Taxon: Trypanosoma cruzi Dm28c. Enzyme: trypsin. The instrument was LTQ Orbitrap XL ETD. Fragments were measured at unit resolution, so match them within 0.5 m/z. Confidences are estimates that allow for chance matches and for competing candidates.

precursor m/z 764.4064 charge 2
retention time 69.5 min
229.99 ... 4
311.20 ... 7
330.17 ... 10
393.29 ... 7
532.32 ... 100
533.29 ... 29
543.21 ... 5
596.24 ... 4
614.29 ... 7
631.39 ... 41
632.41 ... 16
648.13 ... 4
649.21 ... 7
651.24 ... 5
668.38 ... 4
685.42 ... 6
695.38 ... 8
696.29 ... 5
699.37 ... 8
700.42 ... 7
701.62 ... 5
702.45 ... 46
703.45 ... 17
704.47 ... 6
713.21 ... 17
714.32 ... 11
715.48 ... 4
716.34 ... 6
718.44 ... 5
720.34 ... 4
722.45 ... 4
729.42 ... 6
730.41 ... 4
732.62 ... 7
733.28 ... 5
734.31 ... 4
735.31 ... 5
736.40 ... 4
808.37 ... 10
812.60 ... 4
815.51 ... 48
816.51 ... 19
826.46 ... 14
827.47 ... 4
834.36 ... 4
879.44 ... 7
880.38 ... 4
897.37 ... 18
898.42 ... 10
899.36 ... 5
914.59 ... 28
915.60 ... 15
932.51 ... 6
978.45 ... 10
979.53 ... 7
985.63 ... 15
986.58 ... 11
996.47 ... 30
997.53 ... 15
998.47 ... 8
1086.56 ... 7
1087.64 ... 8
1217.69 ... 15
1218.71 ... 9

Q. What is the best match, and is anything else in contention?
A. YM(ox)MTAVLAVPFLR - 98%

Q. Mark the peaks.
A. b2 (311.20) | y4 (532.32) | y4 isotope (533.29) | b4 (543.21) | b5-18 (596.24) | y5 (631.39) | y5 isotope (632.41) | y6-17 (685.42) | b6-18 (695.38) | y6 (702.45) | y6 isotope (703.45) | b6 (713.21) | b7-18 (808.37) | y7 (815.51) | y7 isotope (816.51) | b7 (826.46) | b7 isotope (827.47) | b8-18 (879.44) | b8-18 isotope (880.38) | b8 (897.37) | b8 isotope (898.42) | y8 (914.59) | y8 isotope (915.60) | b9-18 (978.45) | b9-18 isotope (979.53) | y9 (985.63) | y9 isotope (986.58) | b9 (996.47) | b9 isotope (997.53) | y11 (1217.69) | y11 isotope (1218.71)

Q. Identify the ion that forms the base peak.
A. That peak, m/z 532.32, is y4: the last 4 residues (PFLR), charge 1+.